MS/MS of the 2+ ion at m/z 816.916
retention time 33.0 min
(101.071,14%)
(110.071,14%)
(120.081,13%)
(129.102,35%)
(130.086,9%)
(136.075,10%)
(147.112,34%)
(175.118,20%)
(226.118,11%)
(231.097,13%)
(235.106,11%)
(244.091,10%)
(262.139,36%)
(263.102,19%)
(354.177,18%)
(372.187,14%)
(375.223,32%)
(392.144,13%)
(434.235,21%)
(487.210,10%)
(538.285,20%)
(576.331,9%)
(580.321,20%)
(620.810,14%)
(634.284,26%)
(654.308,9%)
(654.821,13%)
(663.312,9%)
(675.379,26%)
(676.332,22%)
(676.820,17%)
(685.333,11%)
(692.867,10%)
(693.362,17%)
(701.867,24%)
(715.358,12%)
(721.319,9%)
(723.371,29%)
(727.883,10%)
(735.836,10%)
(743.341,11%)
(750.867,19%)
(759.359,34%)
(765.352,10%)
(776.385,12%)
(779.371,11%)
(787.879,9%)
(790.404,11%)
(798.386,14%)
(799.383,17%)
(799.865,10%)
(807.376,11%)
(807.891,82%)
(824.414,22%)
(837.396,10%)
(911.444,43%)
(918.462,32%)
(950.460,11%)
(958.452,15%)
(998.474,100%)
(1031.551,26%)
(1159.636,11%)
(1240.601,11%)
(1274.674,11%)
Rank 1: TEQDKLQDQISTAR - 0.99
Mods: none; Calculated mass: 1631.8115 Da; Neutral mass: 1631.817 Da; Residues the ladder does not order: T1-E2, Q9-I10, S11-A13
Fragment annotation: 175.118 -> y1 | 434.235 -> y4 | 675.379 -> y6 | 790.404 -> y7 | 918.462 -> y8 | 1031.551 -> y9 | 1159.636 -> y10 | 580.321 -> y10^2 | 1274.674 -> y11 | 701.867 -> y12^2 | 231.097 -> b2 | 715.358 -> b6 | 958.452 -> b8 | 692.867 -> y12-18^2 | 693.362 -> y12-17^2 | 685.333 -> b12-18^2 | 372.187 -> int. QDK | 101.071 -> immonium Q

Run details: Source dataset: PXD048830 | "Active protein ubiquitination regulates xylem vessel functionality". The sample under study is from Arabidopsis thaliana. Experimental condition: material: seedling; treatment: dexamethasone (DEX); dose: 10 uM; time: 6 h; medium: Murashige and Skoog medium; extract: ubiquitin remnant (K-ε-GG) peptide immunoprecipitation. Proteolysis was carried out with trypsin. The instrument was Q Exactive Plus, and the fragmentation method was HCD.